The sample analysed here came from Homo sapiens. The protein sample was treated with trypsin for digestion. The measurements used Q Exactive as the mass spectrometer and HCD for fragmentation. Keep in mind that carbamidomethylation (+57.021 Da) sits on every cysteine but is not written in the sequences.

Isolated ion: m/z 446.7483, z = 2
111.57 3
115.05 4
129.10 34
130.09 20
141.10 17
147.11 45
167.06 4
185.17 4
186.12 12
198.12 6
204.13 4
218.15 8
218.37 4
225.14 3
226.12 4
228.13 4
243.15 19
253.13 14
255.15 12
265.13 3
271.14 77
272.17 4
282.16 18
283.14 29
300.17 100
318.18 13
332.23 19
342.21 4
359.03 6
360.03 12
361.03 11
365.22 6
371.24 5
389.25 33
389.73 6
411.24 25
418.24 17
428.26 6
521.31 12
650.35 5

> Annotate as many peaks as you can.
y1 +K at 147.11, y2 +A at 218.15, y3 +F at 365.22, y5 +GV at 521.31, y6 +E at 650.35, y1-H2O at 129.10, y1-NH3 at 130.09

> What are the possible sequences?
1. K(+114.04)EGVFAK (prob. 99%)

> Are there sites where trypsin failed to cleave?
No site was missed.

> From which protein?
Fatty acid synthase (FASN, P49327), residues 667 to 673.

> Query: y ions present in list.
y1, y2, y3, y5 and y6.

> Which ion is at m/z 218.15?
m/z 218.15 = y2; the last 2 residues (AK), charge 1+.